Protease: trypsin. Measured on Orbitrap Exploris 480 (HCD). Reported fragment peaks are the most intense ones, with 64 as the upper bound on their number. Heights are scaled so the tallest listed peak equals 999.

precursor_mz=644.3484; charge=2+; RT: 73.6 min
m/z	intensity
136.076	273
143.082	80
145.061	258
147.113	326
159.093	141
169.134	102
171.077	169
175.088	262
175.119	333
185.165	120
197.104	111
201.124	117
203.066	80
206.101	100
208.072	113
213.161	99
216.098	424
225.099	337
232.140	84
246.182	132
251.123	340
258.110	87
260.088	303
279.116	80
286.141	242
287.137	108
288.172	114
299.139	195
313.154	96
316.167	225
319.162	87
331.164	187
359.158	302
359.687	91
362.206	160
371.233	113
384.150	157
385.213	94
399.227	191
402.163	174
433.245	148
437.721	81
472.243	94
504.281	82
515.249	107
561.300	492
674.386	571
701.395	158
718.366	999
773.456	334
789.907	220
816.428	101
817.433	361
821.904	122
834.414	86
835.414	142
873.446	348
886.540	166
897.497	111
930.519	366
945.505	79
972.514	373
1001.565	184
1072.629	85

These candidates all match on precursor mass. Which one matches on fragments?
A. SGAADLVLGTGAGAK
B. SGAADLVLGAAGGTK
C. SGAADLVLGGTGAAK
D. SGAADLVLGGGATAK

Result: B, SGAADLVLGAAGGTK.

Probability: 99%
Peak annotations: 145.061 (b2), 147.113 (y1), 216.098 (b3), 258.110 (internal AAD), 287.137 (b4), 362.206 (y4), 384.150 (b5-H2O), 399.227 (internal ADLV), 402.163 (b5), 433.245 (y5), 504.281 (y6), 515.249 (b6), 561.300 (y7), 674.386 (y8), 773.456 (y9), 886.540 (y10), 1001.565 (y11)